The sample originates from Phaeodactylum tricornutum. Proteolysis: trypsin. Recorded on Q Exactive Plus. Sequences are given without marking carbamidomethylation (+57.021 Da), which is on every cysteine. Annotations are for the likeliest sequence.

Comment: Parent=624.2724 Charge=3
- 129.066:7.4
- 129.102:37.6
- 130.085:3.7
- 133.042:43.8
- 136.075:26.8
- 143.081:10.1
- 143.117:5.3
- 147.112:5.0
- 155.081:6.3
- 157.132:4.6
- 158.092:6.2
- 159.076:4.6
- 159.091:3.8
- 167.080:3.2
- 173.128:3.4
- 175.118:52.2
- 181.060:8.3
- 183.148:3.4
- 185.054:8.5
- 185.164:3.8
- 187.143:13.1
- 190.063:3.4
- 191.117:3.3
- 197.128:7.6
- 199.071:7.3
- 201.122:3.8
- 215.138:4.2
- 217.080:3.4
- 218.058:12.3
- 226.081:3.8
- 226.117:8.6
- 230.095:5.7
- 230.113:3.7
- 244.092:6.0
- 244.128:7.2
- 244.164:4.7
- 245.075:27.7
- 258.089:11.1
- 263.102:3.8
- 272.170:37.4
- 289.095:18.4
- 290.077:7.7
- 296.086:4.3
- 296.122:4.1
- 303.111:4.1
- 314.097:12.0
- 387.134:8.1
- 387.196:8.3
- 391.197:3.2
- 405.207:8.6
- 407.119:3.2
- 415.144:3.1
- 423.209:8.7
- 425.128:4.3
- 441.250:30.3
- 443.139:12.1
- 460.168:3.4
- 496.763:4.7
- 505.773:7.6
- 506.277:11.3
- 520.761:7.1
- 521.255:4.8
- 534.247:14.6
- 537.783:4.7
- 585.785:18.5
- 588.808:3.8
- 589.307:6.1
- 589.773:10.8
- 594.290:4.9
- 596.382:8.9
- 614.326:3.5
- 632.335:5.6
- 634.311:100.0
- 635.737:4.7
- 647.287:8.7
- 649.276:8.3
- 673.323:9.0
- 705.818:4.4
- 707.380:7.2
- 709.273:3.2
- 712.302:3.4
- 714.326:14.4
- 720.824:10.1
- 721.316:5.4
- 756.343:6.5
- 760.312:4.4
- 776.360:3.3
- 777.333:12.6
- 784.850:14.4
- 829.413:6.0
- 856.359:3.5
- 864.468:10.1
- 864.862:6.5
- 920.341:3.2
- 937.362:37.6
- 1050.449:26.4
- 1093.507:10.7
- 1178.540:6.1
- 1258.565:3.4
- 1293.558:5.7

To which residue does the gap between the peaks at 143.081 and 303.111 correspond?
A difference of 160.030 is observed; it matches cysteine (C) with carbamidomethylation, residue mass 160.031.

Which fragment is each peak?
175.118 [y1], 405.207 [y3], 534.247 [y4], 649.276 [y5], 777.333 [y6], 937.362 [y7], 1050.449 [y8], 1178.540 [y9], 589.773 [y9^2+], 1293.558 [y10], 647.287 [y10^2+], 720.824 [y11^2+], 756.343 [y12^2+], 784.850 [y13^2+], 864.862 [y14^2+], 143.081 [b2], 303.111 [b3], 158.092 [y1-NH3], 387.196 [y3-H2O], 760.312 [y6-NH3], 920.341 [y7-NH3], 712.302 [y11-NH3^2+], 856.359 [y14-NH3^2+], 289.095 [internal-ACG], 391.197 [internal-FDK], 133.042 [immonium C(cam)]

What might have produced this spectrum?
AACGAFDKLCQDETER, very high

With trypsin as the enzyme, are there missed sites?
The peptide has 1, after K8.